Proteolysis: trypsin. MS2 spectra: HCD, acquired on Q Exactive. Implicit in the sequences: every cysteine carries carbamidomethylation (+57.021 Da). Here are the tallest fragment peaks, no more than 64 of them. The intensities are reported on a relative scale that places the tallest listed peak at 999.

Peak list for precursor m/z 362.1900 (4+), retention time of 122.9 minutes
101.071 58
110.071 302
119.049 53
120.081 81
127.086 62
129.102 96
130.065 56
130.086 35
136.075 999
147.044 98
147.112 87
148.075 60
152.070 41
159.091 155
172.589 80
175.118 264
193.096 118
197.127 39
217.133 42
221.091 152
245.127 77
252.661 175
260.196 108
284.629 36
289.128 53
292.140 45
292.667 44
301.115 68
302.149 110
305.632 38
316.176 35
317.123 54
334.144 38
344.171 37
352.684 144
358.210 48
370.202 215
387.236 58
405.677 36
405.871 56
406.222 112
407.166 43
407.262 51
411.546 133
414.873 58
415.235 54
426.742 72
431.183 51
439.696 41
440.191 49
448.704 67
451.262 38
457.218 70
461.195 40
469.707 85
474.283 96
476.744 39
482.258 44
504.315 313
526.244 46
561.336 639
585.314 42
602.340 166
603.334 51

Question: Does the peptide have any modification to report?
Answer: Modifications to report: none.

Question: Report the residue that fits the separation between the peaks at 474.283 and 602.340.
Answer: The gap amounts to 128.057; the matching residue is glutamine (Q) at residue mass 128.059.

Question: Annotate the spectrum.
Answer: 101.071: immonium Q, 110.071: immonium H, 159.091: immonium W, 172.589: y2-NH3++, 175.118: y1, 344.171: y2-NH3, 370.202: y5++, 411.546: y9+++, 426.742: y6++, 474.283: y3, 482.258: y7-NH3++, 585.314: y4-NH3, 602.340: y4

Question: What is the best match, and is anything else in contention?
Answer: NVHDQLHQIWR 99%

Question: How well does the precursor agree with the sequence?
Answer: The calculated m/z equals 362.1904; accordingly, the error equals -1.0 ppm.

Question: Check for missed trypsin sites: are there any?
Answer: It has none.

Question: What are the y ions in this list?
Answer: y1, y3, y4, y5, y6 and y9.